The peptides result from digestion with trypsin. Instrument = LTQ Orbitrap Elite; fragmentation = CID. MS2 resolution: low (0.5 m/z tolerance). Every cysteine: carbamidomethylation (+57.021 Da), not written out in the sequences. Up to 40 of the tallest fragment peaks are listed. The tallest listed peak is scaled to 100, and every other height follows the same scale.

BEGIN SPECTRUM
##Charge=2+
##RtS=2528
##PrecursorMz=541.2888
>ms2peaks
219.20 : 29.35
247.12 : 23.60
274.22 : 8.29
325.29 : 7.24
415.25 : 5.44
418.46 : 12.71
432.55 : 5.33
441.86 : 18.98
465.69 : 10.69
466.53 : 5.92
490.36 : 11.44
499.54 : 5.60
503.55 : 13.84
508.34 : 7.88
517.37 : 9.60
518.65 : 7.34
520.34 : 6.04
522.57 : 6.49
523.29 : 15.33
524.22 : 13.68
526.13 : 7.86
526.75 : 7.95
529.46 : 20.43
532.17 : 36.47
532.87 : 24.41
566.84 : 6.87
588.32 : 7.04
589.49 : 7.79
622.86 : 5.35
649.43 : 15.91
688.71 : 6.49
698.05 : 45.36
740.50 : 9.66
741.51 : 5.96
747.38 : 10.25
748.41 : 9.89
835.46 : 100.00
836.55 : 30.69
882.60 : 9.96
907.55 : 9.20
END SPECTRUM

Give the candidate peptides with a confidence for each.
FVSVM[Oxidation]EVVR (high)

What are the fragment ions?
219.20 (a2), 247.12 (b2), 274.22 (y2), 325.29 (y5²⁺), 415.25 (b4-H2O), 418.46 (y7²⁺), 532.17 (precursor-H2O²⁺), 649.43 (y5), 748.41 (y6), 835.46 (y7), 836.55 (y7 13C), 907.55 (b8)

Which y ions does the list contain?
y2, y5, y6 and y7.

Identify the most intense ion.
It is y7 at m/z 835.46: the last 7 residues (SVMEVVR), charge 1+.

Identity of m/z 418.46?
The annotation at m/z 418.46 is y7²⁺, which stands for the last 7 residues (SVMEVVR), charge 2+.

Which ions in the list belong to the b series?
b2 and b8.